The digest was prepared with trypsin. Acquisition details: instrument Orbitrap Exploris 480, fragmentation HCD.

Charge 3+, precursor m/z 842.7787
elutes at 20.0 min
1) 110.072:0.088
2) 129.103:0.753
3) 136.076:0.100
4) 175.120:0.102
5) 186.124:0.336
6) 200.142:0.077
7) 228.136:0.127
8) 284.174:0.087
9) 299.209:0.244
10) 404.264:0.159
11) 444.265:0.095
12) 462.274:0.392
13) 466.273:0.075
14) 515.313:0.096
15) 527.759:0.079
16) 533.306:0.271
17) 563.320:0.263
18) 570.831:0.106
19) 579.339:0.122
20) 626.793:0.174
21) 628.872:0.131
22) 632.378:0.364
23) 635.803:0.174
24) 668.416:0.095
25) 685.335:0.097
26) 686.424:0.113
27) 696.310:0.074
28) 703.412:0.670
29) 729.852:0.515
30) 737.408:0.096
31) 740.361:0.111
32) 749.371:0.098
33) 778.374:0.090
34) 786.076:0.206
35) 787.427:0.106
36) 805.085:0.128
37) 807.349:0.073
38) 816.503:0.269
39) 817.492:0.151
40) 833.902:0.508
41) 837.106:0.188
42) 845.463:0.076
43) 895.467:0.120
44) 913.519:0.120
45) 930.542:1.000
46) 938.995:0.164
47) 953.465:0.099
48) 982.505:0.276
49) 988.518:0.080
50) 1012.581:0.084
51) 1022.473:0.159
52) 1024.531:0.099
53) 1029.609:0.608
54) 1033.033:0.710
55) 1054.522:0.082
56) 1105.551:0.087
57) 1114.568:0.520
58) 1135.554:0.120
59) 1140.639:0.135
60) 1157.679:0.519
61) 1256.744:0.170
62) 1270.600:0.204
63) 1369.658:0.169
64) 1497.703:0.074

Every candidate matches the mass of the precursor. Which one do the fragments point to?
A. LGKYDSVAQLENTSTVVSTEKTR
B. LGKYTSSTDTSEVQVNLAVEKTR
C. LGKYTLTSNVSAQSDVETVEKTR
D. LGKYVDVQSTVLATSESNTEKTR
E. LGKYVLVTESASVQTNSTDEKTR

LGKYTSSTDTSEVQVNLAVEKTR (B).

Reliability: near certain, 99%
Peak assignments:
y8 930.542
y19^2 1033.033
y6 703.412
y9 1029.609
y20^2 1114.568
y10 1157.679
b4 462.274
y5 632.378
internal GK 186.124
y18^2 982.505
y4 533.306
y7 816.503
b5 563.320
b3 299.209
y21^3 786.076
b12 1270.600
parent-17^3 837.106
b12-18^2 626.793
b12^2 635.803
y11 1256.744
b13 1369.658
y17^2 938.995
y3 404.264
y10-17 1140.639
y11^2 628.872
y22^3 805.085
internal VQ 228.136
y10^2 579.339
y16^2 895.467
y8-17 913.519
b14-18^2 740.361
y14^2 787.427
y10-17^2 570.831
y1 175.120
immonium Y 136.076
b9 953.465
y19-17^2 1024.531
b14^2 749.371
b13^2 685.335
y9^2 515.313
b4-18 444.265
y20-18^2 1105.551
y9-17 1012.581
b10 1054.522
b19-18^2 988.518
b10^2 527.759
internal VQ-28 200.142
b14 1497.703